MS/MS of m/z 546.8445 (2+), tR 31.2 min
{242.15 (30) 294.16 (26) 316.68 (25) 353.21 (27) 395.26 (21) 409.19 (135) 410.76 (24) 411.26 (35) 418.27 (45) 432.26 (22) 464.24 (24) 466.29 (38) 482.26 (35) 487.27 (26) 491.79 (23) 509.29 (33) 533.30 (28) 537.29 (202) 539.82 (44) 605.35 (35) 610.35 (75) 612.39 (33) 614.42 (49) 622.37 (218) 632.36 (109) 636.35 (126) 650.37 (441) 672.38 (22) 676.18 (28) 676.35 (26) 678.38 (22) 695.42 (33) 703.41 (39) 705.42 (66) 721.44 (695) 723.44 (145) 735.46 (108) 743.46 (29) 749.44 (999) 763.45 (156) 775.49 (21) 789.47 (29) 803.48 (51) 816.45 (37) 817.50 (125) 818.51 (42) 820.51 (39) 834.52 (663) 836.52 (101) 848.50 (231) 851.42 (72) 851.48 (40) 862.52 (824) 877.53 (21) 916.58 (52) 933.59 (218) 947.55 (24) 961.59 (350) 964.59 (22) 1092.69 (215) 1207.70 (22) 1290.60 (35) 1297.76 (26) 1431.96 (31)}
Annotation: 294.16 = b2; 409.19 = b3; 509.29 = a4; 537.29 = b4; 622.37 = a5; 632.36 = b5-H2O; 650.37 = b5; 721.44 = a6; 749.44 = b6; 834.52 = a7; 862.52 = b7; 933.59 = a8; 961.59 = b8; 1092.69 = precursor
First choice: RHDKIVIVL
Confidence: firm, 99%
Mods: none | Elemental formula: C50H89N15O12 | Calculated mass: 1091.6815 Da | Precursor mass error: -6.5 ppm | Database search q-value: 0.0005

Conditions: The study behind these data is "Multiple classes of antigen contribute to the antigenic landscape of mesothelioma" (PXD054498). Species of origin: Homo sapiens. Undigested sample; no protease applied. The peptides were measured on Bruker Daltonics timsTOF series.